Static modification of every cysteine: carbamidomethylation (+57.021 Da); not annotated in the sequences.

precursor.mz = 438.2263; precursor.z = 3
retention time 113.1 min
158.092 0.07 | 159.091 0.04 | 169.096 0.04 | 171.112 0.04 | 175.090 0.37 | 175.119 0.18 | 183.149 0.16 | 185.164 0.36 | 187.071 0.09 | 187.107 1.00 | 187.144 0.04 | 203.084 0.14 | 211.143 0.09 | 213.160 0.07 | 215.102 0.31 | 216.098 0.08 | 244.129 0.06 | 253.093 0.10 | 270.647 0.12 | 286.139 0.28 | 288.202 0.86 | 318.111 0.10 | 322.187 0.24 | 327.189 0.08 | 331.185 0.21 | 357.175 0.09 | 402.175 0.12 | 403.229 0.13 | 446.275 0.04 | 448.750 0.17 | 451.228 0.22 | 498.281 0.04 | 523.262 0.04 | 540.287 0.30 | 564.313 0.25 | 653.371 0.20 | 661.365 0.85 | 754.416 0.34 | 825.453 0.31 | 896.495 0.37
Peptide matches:
  MADVAATLHDLR: firm, 99%
PTMs: none; Monoisotopic mass: 1311.6605 Da; Intensity explained: 67%; Species: Pseudomonas aeruginosa; Measured neutral mass: 1311.657 Da; Peptide ends: one end was not made by the enzyme; Order taken from the database: M1-A2
Peaks accounted for: 158.092 y1-NH3, 171.112 VA internal, 175.090 a2, 175.119 y1, 187.071 AD internal, 187.107 DV-CO internal, 203.084 b2, 215.102 DV internal, 244.129 AAT internal, 253.093 HD internal, 270.647 y4++, 286.139 ADV internal, 288.202 y2, 318.111 b3, 327.189 y5++, 357.175 ADVA internal, 403.229 y3, 448.750 y8++, 498.281 y9++, 523.262 y4-NH3, 540.287 y4, 653.371 y5, 754.416 y6, 825.453 y7, 896.495 y8

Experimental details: The sample material stems from Pseudomonas aeruginosa PAO1. Sample details: material: cells; medium: M9 minimal medium; time: 16 h (mid-log phase). The peptides result from digestion with trypsin. Instrument = Q Exactive.